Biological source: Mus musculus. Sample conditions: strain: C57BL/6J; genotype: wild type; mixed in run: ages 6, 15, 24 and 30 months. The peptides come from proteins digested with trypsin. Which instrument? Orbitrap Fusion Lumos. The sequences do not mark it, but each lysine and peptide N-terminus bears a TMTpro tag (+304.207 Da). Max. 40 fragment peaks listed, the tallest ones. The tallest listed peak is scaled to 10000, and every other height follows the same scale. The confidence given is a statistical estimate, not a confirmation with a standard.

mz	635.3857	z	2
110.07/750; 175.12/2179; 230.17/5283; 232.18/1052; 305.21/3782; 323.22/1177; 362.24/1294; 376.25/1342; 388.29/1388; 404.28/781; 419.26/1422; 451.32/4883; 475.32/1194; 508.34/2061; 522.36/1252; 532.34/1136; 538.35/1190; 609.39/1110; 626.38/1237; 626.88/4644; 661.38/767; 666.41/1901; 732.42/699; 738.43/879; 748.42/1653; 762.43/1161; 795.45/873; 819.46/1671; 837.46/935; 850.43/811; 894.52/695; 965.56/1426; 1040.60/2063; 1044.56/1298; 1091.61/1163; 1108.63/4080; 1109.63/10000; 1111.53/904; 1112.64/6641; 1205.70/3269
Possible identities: {"GLEGTGK": "99%"}
Modifications: only the fixed ones | Formula: C43[13C]14H98N10[15N]4O17 | Precursor mass error: -1.3 ppm | Share of listed intensity explained: 32% | Backbone bonds with an ion: 6 of 6 | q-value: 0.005 | Species: Mus musculus | Neutral mass: 1268.757 Da
Identified fragments:
- y1 +K, 451.32
- y2 +G, 508.34
- y3 +T, 609.39
- y4 +G, 666.41
- y5 +E, 795.45
- b1 +G, 362.24
- b2 +L, 475.32
- b4 +EG, 661.38
- b5 +T, 762.43
- b6 +G, 819.46
- precursor-H2O^2, 626.38
- precursor-NH3^2, 626.88
- tag ion, 305.21